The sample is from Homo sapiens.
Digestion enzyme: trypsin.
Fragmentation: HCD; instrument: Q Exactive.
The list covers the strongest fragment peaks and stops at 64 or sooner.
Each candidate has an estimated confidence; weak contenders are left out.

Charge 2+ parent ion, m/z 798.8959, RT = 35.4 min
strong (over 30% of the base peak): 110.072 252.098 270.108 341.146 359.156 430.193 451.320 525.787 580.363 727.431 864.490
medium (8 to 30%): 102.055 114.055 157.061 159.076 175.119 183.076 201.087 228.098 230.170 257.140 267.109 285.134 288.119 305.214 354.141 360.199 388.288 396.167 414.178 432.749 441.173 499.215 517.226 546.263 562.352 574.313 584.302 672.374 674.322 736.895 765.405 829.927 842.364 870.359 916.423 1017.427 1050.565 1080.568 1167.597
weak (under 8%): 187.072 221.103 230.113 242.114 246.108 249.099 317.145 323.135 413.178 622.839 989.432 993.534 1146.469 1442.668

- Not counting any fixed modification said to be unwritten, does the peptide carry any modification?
  Yes. What should be reported: acetylation on the N-terminus and a TMTpro tag on K12.

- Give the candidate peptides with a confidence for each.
  [Acetyl]-ASSAASSEHFEK[TMTpro]
Certainty: very high

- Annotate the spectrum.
  b(4)-18 (341.15); b(3)-18 (270.11); immonium H (110.07); y(3) (727.43); b(4) (359.16); y(2) (580.36); y(1) (451.32); b(5) (430.19); y(4) (864.49); b(3) (288.12); b(9) (870.36); internal-HF (285.13); b(2) (201.09); cleaved tag (305.21); internal-SSA-18 (228.10); internal-HF-28 (257.14); b(1) (114.06); b(6) (517.23); internal-EH (267.11); internal-SEH (354.14); y(7) (1167.60); b(2)-18 (183.08); internal-EHF (414.18); b(6)-18 (499.22); internal-SSEH (441.17); immonium E (102.06); internal-EHF-18 (396.17); internal-SA (159.08); b(10) (1017.43); y(7)(2+) (584.30); a(9) (842.36); y(2)-18 (562.35); y(6) (1080.57); b(11) (1146.47); internal-SAA (230.11); internal-EH-18 (249.10); a(10) (989.43); internal-SSA (246.11); internal-SSAA (317.15); y(5) (993.53)

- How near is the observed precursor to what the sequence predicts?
  Calc. m/z 798.8949, error +1.3 ppm.

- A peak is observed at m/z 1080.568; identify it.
  The ion observed at m/z 1080.568 is y(6). It represents the last 6 residues (SEHFEK), charge 1+.

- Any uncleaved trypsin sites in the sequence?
  The peptide contains none.